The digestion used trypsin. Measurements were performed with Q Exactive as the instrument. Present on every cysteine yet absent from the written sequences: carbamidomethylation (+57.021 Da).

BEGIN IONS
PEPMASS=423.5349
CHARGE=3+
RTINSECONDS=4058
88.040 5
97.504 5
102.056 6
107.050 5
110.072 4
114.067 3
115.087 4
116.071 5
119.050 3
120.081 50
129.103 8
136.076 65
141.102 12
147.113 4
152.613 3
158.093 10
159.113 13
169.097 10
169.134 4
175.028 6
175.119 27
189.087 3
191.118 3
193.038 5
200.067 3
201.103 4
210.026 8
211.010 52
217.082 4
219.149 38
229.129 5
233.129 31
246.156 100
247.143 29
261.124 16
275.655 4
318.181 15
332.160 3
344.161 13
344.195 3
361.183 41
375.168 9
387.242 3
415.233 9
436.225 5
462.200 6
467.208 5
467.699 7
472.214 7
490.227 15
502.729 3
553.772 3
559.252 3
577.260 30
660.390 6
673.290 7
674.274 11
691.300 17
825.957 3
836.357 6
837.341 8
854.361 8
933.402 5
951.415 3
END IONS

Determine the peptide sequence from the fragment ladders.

The neutral mass of the precursor (m/z 423.5349, 3+) is 1267.583 Da.

y ladder (C-terminus first), start = water + proton (19.018):
y1 175.119: +156.101 = R
y2 246.156: +71.037 = A
y3 361.183: +115.027 = D
y4 490.227: +129.044 = E
y5 577.260: +87.033 = S
y6 691.300: +114.040 = N
y7 854.361: +163.061 = Y
y8 951.415: +97.054 = P
Spacing between the final y ion and MH+: 317.18 = unidentified residues

b-ion ladder, read starting at the N-terminus, from a single proton (1.007):
b2 247.143: +246.136 = possibly F + V
b3 318.181: +71.038 = A
b4 415.233: +97.052 = P

Result: [gap 246.136]APYNSEDAR, incomplete where a mass is shown.

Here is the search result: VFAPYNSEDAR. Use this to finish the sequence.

246.136 Da is VF, whose residues add up to 246.137.
Total: 1267.583 Da calculated, 1267.583 Da from the precursor.

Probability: 99%
Interpreted peaks: 246.156 = y2, 136.076 = immonium Y, 120.081 = immonium F, 361.183 = y3, 219.149 = a2, 233.129 = PY-CO internal, 577.260 = y5, 247.143 = b2, 175.119 = y1, 691.300 = y6, 261.124 = PY internal, 318.181 = b3, 490.227 = y4, 344.161 = y3-NH3, 141.102 = AP-CO internal, 674.274 = y6-NH3, 169.097 = AP internal, 158.093 = y1-NH3, 375.168 = PYN internal, 415.233 = b4, 854.361 = y7, 837.341 = y7-NH3, 673.290 = y6-H2O, 472.214 = y4-H2O, 467.699 = y8-NH3^2, 836.357 = y7-H2O, 462.200 = PYNS internal, 102.056 = immonium E, 229.129 = y2-NH3, 467.208 = y8-H2O^2, 933.402 = y8-H2O, 88.040 = immonium D, 217.082 = SE internal, 332.160 = APY internal, 951.415 = y8, 502.729 = y9-H2O^2, 559.252 = y5-H2O, 189.087 = SE-CO internal, 387.242 = a4